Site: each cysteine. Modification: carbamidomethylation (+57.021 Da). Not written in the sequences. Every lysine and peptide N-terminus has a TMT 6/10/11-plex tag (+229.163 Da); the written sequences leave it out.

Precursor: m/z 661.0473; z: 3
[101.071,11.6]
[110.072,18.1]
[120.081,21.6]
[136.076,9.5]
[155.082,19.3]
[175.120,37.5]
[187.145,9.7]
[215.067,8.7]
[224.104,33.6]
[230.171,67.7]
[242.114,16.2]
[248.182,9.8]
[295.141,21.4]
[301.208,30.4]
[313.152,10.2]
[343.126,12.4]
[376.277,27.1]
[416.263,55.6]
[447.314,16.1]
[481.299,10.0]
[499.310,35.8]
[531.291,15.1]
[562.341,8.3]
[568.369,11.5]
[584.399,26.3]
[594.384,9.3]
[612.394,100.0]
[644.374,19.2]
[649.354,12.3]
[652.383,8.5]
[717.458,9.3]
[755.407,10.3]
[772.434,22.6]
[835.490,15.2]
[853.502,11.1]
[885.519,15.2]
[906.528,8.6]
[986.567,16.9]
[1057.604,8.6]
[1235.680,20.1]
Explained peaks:
- 175.120: y1
- 416.263: y4
- 531.291: y5
- 644.374: y6
- 772.434: y7
- 885.519: y8
- 986.567: y9
- 1057.604: y10
- 301.208: b1
- 499.310: b3
- 612.394: b4
- 853.502: b7
- 755.407: y7-NH3
- 481.299: b3-H2O
- 594.384: b4-H2O
- 835.490: b7-H2O
- 906.528: b8-H2O
- 584.399: a4
- 155.082: internal PG
- 224.104: internal PGS-H2O
- 242.114: internal PGS
- 313.152: internal PGSA
- 101.071: imm. Q
- 230.171: tag ion
Putative peptide: APTLPGSAATLQLDGLAR
Confidence: very high
Next best: none in contention
Monoisotopic mass: 1980.1207 Da | Mass error: -0.3 ppm | Bonds covered: 12 of 17 | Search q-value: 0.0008

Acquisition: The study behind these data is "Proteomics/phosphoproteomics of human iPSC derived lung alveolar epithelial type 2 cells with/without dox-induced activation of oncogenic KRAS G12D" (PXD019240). The material is from Homo sapiens. The sample: strain: iPSC line with NKX2-1 GFP and SFTPC tdTomato reporters; material: iPSC-derived alveolar epithelial type 2 cells; genotype: doxycycline-inducible KRAS G12D in AAVS1; extract: whole proteome; tmt mix: doxycycline vs vehicle. The proteins had been digested by trypsin. Instrument = Q Exactive HF-X. Where isotope peaks gave a fragment's charge, it was converted to its singly charged m/z.